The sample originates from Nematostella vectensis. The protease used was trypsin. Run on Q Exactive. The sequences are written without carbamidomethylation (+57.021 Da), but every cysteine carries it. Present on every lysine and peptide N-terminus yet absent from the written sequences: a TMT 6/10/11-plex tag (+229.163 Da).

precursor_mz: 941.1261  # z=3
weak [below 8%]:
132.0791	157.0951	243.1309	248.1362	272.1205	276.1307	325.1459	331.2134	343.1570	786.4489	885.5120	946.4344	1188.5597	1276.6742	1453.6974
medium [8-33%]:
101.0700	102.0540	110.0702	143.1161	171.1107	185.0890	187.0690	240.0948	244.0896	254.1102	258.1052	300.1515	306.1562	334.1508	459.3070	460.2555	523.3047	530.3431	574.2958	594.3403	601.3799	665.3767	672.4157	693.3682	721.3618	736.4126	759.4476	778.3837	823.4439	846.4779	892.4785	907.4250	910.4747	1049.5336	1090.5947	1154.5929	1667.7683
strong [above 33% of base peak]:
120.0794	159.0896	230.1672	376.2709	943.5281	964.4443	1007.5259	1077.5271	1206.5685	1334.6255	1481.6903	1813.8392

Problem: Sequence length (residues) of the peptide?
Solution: Number of residues: 22.

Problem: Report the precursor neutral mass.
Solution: Using (m/z − 1.00728) × 3, the mass is 2820.356 Da.

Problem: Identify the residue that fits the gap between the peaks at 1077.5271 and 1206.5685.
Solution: The gap is 129.0414, which matches glutamate (E), residue mass 129.0426.

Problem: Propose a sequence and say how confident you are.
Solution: TEGGFGEGLEQFWFPSSAAAM[Oxidation]K
Confidence: 0.99
Next best: none in contention

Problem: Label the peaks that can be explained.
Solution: 376.2709 -> y1; 523.3047 -> y2; 594.3403 -> y3; 665.3767 -> y4; 736.4126 -> y5; 823.4439 -> y6; 910.4747 -> y7; 1007.5259 -> y8; 1154.5929 -> y9; 331.2134 -> b1; 460.2555 -> b2; 574.2958 -> b4; 721.3618 -> b5; 778.3837 -> b6; 907.4250 -> b7; 964.4443 -> b8; 1077.5271 -> b9; 1206.5685 -> b10; 1334.6255 -> b11; 1481.6903 -> b12; 1667.7683 -> b13; 459.3070 -> y2-CH4SO; 530.3431 -> y3-CH4SO; 601.3799 -> y4-CH4SO; 672.4157 -> y5-CH4SO; 759.4476 -> y6-CH4SO; 846.4779 -> y7-CH4SO; 943.5281 -> y8-CH4SO; 1090.5947 -> y9-CH4SO; 1276.6742 -> y10-CH4SO; 946.4344 -> b8-H2O; 1188.5597 -> b10-H2O; 693.3682 -> a5; 1049.5336 -> a9; 1453.6974 -> a12; 143.1161 -> GL-CO internal; 157.0951 -> PS-CO internal; 171.1107 -> GL internal; 185.0890 -> PS internal; 187.0690 -> EG internal; 240.0948 -> EQ-H2O internal; 243.1309 -> LE internal; 244.0896 -> EGG internal; 248.1362 -> QF-CO internal; 254.1102 -> PSS-H2O internal; 258.1052 -> EQ internal; 272.1205 -> PSS internal; 276.1307 -> QF internal; 300.1515 -> EGL internal; 306.1562 -> FW-CO internal; 334.1508 -> FW internal; 343.1570 -> PSSA internal; 101.0700 -> imm. Q; 102.0540 -> imm. E; 120.0794 -> imm. F; 159.0896 -> imm. W; 230.1672 -> whole tag